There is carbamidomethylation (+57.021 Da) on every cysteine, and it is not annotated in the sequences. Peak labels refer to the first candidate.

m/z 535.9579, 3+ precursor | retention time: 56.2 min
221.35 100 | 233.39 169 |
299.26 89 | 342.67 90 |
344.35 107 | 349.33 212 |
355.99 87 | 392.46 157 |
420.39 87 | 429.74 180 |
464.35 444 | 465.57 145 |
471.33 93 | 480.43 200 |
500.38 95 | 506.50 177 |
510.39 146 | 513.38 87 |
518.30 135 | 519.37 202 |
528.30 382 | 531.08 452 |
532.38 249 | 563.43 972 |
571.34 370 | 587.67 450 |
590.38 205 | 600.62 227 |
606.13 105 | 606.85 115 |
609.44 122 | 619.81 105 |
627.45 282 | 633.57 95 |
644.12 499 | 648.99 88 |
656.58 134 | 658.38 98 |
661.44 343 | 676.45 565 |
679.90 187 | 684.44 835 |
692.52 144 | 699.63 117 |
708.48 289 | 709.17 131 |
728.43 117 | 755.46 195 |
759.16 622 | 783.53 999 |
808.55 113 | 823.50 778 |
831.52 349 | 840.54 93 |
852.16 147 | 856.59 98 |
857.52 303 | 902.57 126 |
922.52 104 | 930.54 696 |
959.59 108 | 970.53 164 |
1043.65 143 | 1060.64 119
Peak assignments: {"349.33": "y3+ +SSR", "464.35": "y4+ +D", "563.43": "y5+ +V", "676.45": "y6+ +I", "823.50": "y7+ +F", "922.52": "y8+ +V", "518.30": "y9++ +L", "571.34": "b5+", "684.44": "b6+ +L", "783.53": "b7+ +V", "392.46": "b7++", "930.54": "b8+ +F", "1043.65": "b9+ +I", "513.38": "b9-H2O++"}
Proposed peptide: TRPTDLVFIVDSSR
Estimated confidence: secure, 99%
Mods: none
Molecular formula: C70H116N20O23
Calculated mass: 1604.8522 Da
Mass error: -0.2 ppm
Matched intensity: 41%
Bond coverage: 7 of 13
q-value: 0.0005
Protein match: Cartilage matrix protein (MATN1, A0ABM5ESY4)
Precursor neutral mass: 1604.852 Da

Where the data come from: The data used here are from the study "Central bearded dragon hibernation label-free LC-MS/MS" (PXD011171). Organism(s): Pogona vitticeps. The protease here was trypsin. Recorded on Orbitrap Fusion Lumos. Fragments were measured at unit resolution, so match them within 0.5 m/z.